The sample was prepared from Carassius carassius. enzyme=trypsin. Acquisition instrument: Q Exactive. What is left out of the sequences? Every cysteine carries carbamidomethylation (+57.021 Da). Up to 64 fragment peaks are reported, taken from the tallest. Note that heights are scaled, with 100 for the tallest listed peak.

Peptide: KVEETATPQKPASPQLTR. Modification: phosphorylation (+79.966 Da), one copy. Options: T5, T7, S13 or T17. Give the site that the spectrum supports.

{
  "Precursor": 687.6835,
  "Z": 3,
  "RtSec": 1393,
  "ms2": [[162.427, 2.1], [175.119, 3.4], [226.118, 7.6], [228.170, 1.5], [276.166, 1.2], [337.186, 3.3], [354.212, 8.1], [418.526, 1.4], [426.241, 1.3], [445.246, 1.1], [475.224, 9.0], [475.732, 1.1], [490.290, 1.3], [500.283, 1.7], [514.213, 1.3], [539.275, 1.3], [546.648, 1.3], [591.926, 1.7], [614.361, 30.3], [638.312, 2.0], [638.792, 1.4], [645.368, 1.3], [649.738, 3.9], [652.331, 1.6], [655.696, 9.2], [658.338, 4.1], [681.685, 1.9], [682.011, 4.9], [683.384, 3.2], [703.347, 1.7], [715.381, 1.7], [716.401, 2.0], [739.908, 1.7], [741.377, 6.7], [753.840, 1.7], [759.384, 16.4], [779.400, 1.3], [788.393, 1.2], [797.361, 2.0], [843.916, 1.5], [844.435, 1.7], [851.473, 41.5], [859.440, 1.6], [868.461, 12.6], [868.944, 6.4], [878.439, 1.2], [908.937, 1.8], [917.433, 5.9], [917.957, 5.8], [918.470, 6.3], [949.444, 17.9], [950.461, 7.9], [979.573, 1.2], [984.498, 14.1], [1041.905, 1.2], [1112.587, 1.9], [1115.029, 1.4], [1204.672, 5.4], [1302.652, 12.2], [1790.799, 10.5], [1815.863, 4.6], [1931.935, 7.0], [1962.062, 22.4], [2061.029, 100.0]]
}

The fragment evidence, y2 at 276.166 and y5 at 614.361, agrees with S13 but not with T17. Ion evidence (b7 at 759.384, y8 at 949.444 and b9 at 984.498) fits S13, not T7. Modification at S13 explains b7 at 759.384, y8 at 949.444 and b9 at 984.498; modification at T5 does not. With the modification at S13, the peptide reads KVEETATPQKPAS(ph)PQLTR.

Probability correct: 99%
Ions assigned:
y1 175.119
y2 276.166
y5 614.361
y8 949.444
y8^2 475.224
y9^2 539.275
y11 1302.652
y14^2 788.393
y16^2 917.433
b2 228.170
b6 658.338
b7 759.384
b9 984.498
b10 1112.587
y4-NH3 500.283
y6-H3PO4 683.384
y8-H3PO4 851.473
y8-H3PO4^2 426.241
y9-H3PO4 979.573
y9-H3PO4^2 490.290
y11-H3PO4 1204.672
y14-H2O^2 779.400
y15-H2O^2 843.916
y16-H2O 1815.863
y16-H3PO4^2 868.461
y16-NH3^2 908.937
b7-H2O 741.377
precursor-H2O^3 681.685
precursor-NH3^3 682.011
precursor 2061.029
int PQ 226.118
int PQK 354.212